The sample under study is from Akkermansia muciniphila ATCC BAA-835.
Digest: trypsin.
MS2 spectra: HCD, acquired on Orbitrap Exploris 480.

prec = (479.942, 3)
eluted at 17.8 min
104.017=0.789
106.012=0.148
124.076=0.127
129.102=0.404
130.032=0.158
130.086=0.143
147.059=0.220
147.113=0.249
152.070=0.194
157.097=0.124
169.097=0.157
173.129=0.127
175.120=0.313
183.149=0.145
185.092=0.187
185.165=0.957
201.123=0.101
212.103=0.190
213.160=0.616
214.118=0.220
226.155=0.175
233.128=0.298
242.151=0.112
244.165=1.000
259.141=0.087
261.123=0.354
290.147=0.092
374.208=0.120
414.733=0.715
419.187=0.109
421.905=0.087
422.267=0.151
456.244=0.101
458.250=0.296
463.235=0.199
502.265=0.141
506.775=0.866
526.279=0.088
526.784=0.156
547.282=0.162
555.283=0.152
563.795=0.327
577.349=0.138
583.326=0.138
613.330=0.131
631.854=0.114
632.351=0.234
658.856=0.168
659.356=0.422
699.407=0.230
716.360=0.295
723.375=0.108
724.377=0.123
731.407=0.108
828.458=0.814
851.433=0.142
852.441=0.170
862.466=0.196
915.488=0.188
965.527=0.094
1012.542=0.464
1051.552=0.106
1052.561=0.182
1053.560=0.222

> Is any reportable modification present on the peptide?
No modification to report.

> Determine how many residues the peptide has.
13 residues long.

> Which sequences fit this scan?
VLVNPSPALKEDR
Conf.: near certain, 99%

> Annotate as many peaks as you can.
175.12 (y(1)), 290.15 (y(2)), 419.19 (y(3)), 547.28 (y(4)), 731.41 (y(6)), 828.46 (y(7)), 414.73 (y(7)++), 915.49 (y(8)), 458.25 (y(8)++), 1012.54 (y(9)), 506.78 (y(9)++), 563.80 (y(10)++), 613.33 (y(11)++), 213.16 (b(2)), 632.35 (b(12)++), 555.28 (y(10)-NH3++), 185.17 (a(2)), 157.10 (PS-CO internal), 169.10 (PA internal), 185.09 (PS internal), 212.10 (NP internal), 214.12 (VN internal)

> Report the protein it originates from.
HAD-superfamily subfamily IB hydrolase, TIGR01490 (Amuc_0436, B2UNG2), residues 201 to 213.

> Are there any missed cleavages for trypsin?
1, after K10.

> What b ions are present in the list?
b2 and b12.

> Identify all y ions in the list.
y1, y2, y3, y4, y6, y7, y8, y9, y10 and y11.